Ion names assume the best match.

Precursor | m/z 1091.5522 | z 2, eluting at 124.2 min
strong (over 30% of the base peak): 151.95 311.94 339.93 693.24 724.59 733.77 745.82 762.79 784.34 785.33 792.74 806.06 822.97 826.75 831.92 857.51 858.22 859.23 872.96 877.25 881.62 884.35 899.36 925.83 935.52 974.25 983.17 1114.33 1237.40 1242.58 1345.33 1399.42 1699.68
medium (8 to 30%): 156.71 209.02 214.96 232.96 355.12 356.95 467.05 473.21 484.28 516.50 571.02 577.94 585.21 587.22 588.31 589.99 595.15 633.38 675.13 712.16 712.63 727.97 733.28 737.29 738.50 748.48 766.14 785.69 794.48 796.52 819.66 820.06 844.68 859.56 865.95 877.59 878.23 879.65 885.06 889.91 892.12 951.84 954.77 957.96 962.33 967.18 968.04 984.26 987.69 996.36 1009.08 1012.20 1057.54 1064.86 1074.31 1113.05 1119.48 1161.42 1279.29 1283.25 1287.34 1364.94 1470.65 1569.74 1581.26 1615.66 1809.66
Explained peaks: 214.96 a2, 467.05 b4-NH3, 484.28 b4, 585.21 a5, 595.15 b5-H2O, 712.16 b6, 784.34 y7, 785.33 y7 13C, 794.48 b7-NH3, 899.36 y8, 1114.33 y10, 1242.58 y11, 1470.65 y13, 1569.74 y14
Rank 1: ELLQEVVEQSQDPLQAEAR (good, 90%)
Formula: C92H152N26O35
Calculated mass: 2181.0913 Da
Precursor mass error: -0.7 ppm
Bonds covered: 7 of 18
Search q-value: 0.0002
Organism: Cupriavidus necator
Precursor neutral mass: 2181.090 Da

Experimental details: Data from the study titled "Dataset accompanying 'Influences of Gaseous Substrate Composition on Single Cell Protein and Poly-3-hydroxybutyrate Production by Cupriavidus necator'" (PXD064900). The sample is from Cupriavidus necator H16. Experimental condition: strain: H16 (ATCC 17699); material: cell pellet; medium: defined minimal medium DSM 55 modified. Proteolytic enzyme: trypsin. The measurements were made on Orbitrap Fusion Lumos. MS2 resolution: low (0.5 m/z tolerance).